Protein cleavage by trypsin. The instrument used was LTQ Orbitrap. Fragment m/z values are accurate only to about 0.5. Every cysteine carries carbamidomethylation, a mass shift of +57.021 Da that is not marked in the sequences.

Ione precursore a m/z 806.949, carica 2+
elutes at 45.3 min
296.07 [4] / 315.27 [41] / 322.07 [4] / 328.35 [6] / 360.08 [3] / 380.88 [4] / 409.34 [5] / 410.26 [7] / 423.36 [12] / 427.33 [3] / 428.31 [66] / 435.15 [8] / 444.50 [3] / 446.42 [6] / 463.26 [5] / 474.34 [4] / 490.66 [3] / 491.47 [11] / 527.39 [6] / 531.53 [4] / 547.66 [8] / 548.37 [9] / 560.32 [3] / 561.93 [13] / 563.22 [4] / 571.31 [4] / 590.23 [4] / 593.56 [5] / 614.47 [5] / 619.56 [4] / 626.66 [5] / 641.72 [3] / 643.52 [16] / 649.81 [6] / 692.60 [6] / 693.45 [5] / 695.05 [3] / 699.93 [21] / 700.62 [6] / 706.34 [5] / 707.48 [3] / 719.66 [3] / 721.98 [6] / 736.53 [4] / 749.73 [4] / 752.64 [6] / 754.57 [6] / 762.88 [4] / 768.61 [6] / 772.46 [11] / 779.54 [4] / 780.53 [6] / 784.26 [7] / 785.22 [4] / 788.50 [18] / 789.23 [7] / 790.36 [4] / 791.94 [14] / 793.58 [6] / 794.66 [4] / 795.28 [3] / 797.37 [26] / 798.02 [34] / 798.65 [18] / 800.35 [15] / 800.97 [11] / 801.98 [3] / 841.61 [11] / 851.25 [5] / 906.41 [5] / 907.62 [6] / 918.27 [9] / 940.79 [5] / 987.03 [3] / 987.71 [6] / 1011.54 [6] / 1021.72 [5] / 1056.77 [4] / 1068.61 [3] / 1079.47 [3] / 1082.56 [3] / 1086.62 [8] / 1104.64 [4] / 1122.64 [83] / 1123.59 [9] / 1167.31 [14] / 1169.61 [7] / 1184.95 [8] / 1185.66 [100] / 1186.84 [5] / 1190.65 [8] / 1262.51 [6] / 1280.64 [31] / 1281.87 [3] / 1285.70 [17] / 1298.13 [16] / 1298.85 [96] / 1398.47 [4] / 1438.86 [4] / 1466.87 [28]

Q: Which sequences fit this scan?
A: SAGDLSAAVSQVVLPAK (99%)

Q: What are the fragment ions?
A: b13 (1185.66) | b14 (1298.85) | y4 (428.31) | y3 (315.27) | parent-H2O(2+) (798.02) | b16 (1466.87) | y8 (841.61) | b9 (772.46) | b12 (1086.62) | y7 (754.57) | y5 (527.39) | b13+i (1186.84) | a16 (1438.86) | y7-H2O (736.53) | b12-H2O (1068.61)

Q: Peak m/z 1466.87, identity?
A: The m/z 1466.87 peak is b16, meaning the first 16 residues (SAGDLSAAVSQVVLPA), charge 1+.

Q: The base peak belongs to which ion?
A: The ion at m/z 1185.66 is b13, corresponding to the first 13 residues (SAGDLSAAVSQVV), charge 1+.

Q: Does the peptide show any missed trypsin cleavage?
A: Zero.

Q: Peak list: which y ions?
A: y3, y4, y5, y7 and y8.